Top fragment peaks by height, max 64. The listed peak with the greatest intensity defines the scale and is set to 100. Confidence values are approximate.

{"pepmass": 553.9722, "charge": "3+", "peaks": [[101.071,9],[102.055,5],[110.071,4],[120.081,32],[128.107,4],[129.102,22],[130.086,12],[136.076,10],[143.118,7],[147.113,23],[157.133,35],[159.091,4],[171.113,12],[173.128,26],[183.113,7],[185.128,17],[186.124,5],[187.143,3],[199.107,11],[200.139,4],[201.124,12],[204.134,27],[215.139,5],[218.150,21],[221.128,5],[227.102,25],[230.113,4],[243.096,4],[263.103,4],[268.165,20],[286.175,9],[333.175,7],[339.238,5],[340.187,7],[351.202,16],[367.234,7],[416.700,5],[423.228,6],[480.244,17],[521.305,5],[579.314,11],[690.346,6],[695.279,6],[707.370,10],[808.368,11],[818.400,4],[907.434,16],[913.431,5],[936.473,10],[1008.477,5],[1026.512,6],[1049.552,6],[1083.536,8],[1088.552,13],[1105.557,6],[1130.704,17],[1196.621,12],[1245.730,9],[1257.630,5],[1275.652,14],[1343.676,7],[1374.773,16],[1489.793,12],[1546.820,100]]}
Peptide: IGDEDAGRIVIGLFGK
Assignment confidence: 0.99
Theoretical neutral mass: 1658.8992 Da; Error: -2.6 ppm; Backbone bonds with an ion: 12 of 15; Protein: Peptidyl-prolyl cis-trans isomerase (ppib, Q6PBW4); Taxon: Danio rerio; Measured neutral mass: 1658.895 Da
Ion assignments: 102.055 -> immonium E; 120.081 -> immonium F; 129.102 -> y1-H2O; 130.086 -> y1-NH3; 143.118 -> a2; 147.113 -> y1; 171.113 -> b2; 186.124 -> y2-H2O; 204.134 -> y2; 351.202 -> y3; 367.234 -> y7²⁺; 521.305 -> y5; 1026.512 -> b10; 1130.704 -> y11; 1196.621 -> b12; 1245.730 -> y12; 1374.773 -> y13; 1489.793 -> y14; 1546.820 -> y15
Another precursor seems to contribute: ALTVPELTQQVFDAK (3+, m/z 553.97): 185.128 -> b2; 218.150 -> y2; 286.175 -> b3; 333.175 -> y3; 480.244 -> y4; 579.314 -> y5; 707.370 -> y6; 936.473 -> y8; 1275.652 -> y11

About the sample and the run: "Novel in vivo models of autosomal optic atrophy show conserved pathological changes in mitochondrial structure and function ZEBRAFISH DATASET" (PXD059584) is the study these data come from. The sample derives from Danio rerio. Sample details: material: larval heads. Proteins were subjected to digestion with trypsin. Spectra were acquired on Q Exactive. The peak lists were processed by MaxQuant, which moves fragments of known charge to their 1+ m/z.